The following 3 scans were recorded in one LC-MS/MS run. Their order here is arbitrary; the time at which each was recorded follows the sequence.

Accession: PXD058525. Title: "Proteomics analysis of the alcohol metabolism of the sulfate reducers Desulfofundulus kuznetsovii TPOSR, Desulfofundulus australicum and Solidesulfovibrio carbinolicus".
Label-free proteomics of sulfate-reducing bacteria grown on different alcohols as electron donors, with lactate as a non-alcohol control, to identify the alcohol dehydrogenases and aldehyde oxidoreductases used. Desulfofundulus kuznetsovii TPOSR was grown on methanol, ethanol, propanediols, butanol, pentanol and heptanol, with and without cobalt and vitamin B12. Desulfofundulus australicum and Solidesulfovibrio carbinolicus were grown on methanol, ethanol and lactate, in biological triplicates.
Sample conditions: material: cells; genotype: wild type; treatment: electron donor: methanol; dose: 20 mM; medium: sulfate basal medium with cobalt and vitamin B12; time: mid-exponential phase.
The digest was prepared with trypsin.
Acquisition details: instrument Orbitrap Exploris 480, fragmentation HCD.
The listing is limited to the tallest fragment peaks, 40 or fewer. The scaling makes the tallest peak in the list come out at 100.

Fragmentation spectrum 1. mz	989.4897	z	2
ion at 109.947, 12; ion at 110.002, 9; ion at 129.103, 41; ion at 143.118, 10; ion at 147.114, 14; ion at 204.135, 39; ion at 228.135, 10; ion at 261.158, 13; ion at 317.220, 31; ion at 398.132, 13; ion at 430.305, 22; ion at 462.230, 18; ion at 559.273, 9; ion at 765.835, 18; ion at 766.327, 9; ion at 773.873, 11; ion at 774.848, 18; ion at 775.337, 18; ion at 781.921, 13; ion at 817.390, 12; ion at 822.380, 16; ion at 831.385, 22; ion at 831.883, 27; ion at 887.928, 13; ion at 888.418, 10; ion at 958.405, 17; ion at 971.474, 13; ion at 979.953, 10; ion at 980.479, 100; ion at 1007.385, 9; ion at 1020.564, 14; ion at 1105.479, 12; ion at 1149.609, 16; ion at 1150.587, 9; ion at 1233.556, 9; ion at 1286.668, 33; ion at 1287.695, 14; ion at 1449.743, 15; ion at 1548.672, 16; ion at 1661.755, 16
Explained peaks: y1 (147.114), y2 (204.135), y3 (317.220), y4 (430.305), y9 (1020.564), y10 (1149.609), y11 (1286.668), y12 (1449.743), y13++ (781.921), b8 (958.405), b9 (1105.479), b10 (1233.556), b13 (1548.672), b13++ (774.848), b14 (1661.755), b14++ (831.385), b15++ (887.928), y1-H2O (129.103), b4-H2O (398.132), b13-H2O++ (765.835), b13-NH3++ (766.327), b14-H2O++ (822.380), prec-H2O++ (980.479), b14++ isotope (831.883)
Call: EGNDLYHEFKEADILGK
Estimated confidence: secure
Eluted at 31.3 min

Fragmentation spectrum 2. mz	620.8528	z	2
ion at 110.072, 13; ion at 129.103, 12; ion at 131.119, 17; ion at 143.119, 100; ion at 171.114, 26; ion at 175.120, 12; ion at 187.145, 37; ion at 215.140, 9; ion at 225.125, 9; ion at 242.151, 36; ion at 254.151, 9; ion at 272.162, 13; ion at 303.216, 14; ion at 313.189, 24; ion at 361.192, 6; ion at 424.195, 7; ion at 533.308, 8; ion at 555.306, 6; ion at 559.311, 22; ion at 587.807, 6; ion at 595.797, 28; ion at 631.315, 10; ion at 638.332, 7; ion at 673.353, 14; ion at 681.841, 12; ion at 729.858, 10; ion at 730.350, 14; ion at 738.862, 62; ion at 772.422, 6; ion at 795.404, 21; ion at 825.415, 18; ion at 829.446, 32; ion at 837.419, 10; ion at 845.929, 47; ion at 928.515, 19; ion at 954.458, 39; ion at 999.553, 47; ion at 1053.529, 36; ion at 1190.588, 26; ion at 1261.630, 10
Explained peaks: y5 (559.311), y6 (673.353), y7 (772.422), y8 (829.446), y9 (928.515), y10 (999.553), b2 (242.151), b3 (313.189), y1-H2O (129.103), y11-H2O++ (555.306), b2-NH3 (225.125)
Call: LQAVGVNPVDTK
Estimated confidence: secure
Another precursor seems to contribute: GITINTAHVEYETEKR/3 at m/z 620.99, with b2 (171.114), y1 (175.120), b3 (272.162), y2 (303.216), y4 (533.308), y6 (825.415), y7 (954.458), y8 (1053.529), y9 (1190.588), y10 (1261.630)
Eluted at 19.4 min

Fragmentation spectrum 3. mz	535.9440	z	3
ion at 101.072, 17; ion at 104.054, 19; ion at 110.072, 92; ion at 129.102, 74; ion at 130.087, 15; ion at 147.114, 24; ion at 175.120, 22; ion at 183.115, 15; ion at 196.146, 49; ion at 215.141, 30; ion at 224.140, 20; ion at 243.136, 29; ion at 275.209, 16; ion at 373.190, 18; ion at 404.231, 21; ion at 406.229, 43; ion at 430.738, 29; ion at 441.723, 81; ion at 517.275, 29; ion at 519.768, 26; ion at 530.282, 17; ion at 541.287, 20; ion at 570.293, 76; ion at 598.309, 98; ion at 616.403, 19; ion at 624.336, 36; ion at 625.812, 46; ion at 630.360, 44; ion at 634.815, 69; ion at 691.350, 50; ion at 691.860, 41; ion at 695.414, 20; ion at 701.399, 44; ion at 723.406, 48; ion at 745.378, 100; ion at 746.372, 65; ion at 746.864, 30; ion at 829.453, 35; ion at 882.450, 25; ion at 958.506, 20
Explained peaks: y1 (175.120), y3 (404.231), y4 (541.287), y5 (598.309), y6 (745.378), y6++ (373.190), y7++ (441.723), y9++ (519.768), y10++ (570.293), y11++ (634.815), y12++ (691.350), y11-H2O++ (625.812), immonium Q (101.072), immonium H (110.072)
Call: (pyro)-QLLETGVHFGHQTR
Estimated confidence: secure
Another precursor seems to contribute: IEQALADVGR/2 at m/z 536.30, with b2 (243.136), y5 (517.275), y6 (630.360), y7 (701.399), y8 (829.453), y9 (958.506)
Eluted at 19.6 min